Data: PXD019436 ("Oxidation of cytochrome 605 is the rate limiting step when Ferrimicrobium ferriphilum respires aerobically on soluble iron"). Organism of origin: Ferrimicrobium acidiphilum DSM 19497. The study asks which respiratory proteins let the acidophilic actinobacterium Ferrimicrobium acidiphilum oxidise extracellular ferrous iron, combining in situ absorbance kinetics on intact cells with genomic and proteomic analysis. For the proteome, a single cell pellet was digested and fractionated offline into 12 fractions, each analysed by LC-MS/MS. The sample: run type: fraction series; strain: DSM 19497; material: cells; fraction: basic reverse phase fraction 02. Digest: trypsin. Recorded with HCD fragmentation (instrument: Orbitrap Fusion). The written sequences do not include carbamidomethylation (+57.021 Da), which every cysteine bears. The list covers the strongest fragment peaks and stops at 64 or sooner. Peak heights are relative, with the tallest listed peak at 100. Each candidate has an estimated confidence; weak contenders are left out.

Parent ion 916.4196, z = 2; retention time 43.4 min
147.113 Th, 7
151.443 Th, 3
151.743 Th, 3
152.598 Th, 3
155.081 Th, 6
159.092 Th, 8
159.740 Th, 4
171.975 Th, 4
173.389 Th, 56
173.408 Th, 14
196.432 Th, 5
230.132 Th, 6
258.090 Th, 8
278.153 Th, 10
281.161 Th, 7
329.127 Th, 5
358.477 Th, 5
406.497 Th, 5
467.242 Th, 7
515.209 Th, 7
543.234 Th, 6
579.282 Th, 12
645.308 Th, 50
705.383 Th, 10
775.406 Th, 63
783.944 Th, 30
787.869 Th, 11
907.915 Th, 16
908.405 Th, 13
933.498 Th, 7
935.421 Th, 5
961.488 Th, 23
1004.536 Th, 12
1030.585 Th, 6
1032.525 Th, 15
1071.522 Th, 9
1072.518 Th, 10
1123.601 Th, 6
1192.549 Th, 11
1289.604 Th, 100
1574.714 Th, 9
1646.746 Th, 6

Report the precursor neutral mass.
From (m/z − 1.00728) × 2 we get 1830.825 Da.

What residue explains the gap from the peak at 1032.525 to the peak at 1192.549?
Peak-to-peak difference 160.024; matches cysteine (C) with carbamidomethylation, residue mass 160.031.

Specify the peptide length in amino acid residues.
Residue count: 16.

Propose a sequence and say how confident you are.
WAGPMPCAWPVTAEMK, probability 0.99

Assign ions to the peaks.
147.113: y1 | 278.153: y2 | 579.282: y5 | 775.406: y7 | 961.488: y8 | 1032.525: y9 | 1192.549: y10 | 1289.604: y11 | 645.308: y11++ | 1574.714: y14 | 787.869: y14++ | 543.234: b5 | 230.132: a2 | 907.915: prec-NH3++ | 155.081: int. GP | 258.090: int. PC | 329.127: int. PCA | 515.209: int. PCAW | 159.092: immonium W

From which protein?
Carbon monoxide dehydrogenase large chain (cutL1, A0A0D8FW69), residues 83 to 98.

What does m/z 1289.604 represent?
m/z 1289.604 is assigned as y11, that is, the last 11 residues (PCAWPVTAEMK), charge 1+.

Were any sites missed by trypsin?
None were missed.